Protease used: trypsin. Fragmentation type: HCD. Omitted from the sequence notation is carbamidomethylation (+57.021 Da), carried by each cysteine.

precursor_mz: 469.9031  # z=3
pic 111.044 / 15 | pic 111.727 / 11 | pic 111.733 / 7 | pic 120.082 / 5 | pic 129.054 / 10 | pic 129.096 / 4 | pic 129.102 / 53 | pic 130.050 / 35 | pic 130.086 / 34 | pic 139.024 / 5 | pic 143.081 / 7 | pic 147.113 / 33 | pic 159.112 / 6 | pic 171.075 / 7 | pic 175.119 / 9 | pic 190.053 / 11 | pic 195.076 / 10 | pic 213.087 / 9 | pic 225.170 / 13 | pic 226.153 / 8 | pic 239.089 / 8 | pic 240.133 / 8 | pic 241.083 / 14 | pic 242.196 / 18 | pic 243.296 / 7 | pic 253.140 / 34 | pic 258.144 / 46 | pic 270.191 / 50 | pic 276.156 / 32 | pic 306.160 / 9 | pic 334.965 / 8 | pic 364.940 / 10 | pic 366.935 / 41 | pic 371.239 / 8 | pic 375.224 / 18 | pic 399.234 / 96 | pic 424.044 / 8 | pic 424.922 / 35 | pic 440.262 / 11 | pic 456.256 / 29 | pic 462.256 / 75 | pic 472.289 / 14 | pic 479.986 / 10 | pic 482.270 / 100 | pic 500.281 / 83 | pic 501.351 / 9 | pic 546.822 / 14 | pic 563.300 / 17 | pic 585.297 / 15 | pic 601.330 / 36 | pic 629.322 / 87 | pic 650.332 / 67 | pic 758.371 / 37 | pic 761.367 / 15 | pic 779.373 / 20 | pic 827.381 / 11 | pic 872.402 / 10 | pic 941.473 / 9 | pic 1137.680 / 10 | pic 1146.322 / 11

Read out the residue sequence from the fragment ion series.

Converting the precursor at m/z 469.9031 (3+) to neutral mass gives 1406.687 Da.

The y ions, taken from the C-terminus, build up from water plus a proton (19.018):
y1 147.113: +128.095 = K
y2 276.156: +129.043 = E
y3 375.224: +99.068 = V
y4 462.256: +87.032 = S
y5 563.300: +101.044 = T
y6 650.332: +87.032 = S
y7 779.373: +129.041 = a gap consistent with E
From the last y ion to the intact peptide (MH+): 628.32 = a gap (residues unknown)

b ions in order from the N-terminus, measured from a proton (1.007):
b2 270.191: +269.184 = maybe L/I + R; order not shown
b3 399.234: +129.043 = E
b4 500.281: +101.047 = T
b5 629.322: +129.041 = E
b6 758.371: +129.049 = a gap consistent with E

From these steps alone: <269.184>ETE<129.049>STSVEK.

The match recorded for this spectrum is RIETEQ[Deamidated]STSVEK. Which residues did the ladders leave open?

269.184 = RI (calculated 269.185)
129.049 = Q[Deamidated] (calculated 129.043)
Peptide mass: 1406.689 Da (calculated).

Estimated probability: 0.99
Ions assigned: 129.10 -> y1-H2O, 130.09 -> y1-NH3, 147.11 -> y1, 242.20 -> a2, 258.14 -> y2-H2O, 270.19 -> b2, 276.16 -> y2, 306.16 -> b5-H2O^2+, 371.24 -> a3, 375.22 -> y3, 399.23 -> b3, 462.26 -> y4, 472.29 -> a4, 482.27 -> b4-H2O, 500.28 -> b4, 563.30 -> y5, 601.33 -> a5, 629.32 -> b5, 650.33 -> y6, 758.37 -> b6, 761.37 -> y7-H2O, 779.37 -> y7, 827.38 -> b7-H2O